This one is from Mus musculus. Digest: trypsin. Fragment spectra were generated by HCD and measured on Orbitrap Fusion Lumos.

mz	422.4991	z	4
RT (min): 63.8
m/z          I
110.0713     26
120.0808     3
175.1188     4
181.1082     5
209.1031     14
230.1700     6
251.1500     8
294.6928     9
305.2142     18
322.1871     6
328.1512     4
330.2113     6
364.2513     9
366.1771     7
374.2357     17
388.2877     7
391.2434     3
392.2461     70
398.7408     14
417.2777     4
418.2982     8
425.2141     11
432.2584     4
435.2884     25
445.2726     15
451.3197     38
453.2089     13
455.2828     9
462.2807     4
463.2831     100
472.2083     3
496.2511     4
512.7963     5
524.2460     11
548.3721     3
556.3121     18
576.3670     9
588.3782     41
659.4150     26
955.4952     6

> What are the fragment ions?
ion	m/z
y1 +K[+304.2071]	451.32
y2 +H	588.38
y2^2	294.69
y3 +A	659.42
y3^2	330.21
y4^2 +H	398.74
y5^2 +L	455.28
y6^2 +D	512.80
y7^2 +S	556.31
b1 +[+304.2071]-S	392.25
b2 +A	463.28
b3 +L	576.37
b2-H2O	445.27
a1	364.25
a2	435.29
a3	548.37
internal HA-CO	181.11
internal HA	209.10
internal LH	251.15
internal LHA	322.19
internal DLH	366.18
internal SDLH	453.21
imm. H	110.07
cleaved tag	305.21

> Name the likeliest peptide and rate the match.
[+304.2071]-SALSDLHAHK[+304.2071]
Assignment confidence: 0.99